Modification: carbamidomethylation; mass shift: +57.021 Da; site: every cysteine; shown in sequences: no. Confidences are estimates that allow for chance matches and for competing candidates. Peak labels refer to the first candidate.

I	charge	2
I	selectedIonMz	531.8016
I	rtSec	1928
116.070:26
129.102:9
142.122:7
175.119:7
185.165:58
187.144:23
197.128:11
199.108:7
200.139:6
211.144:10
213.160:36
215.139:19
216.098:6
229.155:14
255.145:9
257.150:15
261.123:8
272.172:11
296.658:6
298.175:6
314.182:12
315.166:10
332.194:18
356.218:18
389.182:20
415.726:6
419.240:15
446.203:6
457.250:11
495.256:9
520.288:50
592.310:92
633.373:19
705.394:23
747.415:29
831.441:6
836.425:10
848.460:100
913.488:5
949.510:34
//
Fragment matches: y1 +R (175.12); y2 +P (272.17); y3 +F (419.24); y4 +T (520.29); y5 +L (633.37); y6 +N (747.42); y7 +T (848.46); y8 +T (949.51); b2 +IT (215.14); y2-17 (255.15); y7-17 (831.44); y7-18^2 (415.73); b2-18 (197.13); b3-18 (298.18); a2 (187.14); int. TN (216.10)
Rank 1: ITTNLTFPR, probability 99%
PTMs: none
Elemental formula: C48H79N13O14
Calculated monoisotopic mass: 1061.5869 Da
Cleavages seen: 8 of 8
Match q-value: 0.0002
From protein: GHMP kinase (Fjoh_1417, A5FK20)
Residues: 106-114
Taxon: Flavobacterium johnsoniae

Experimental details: Material from Flavobacterium johnsoniae UW101 was analysed. Proteins were digested with trypsin. The experiment used Orbitrap Fusion Lumos as its mass spectrometer.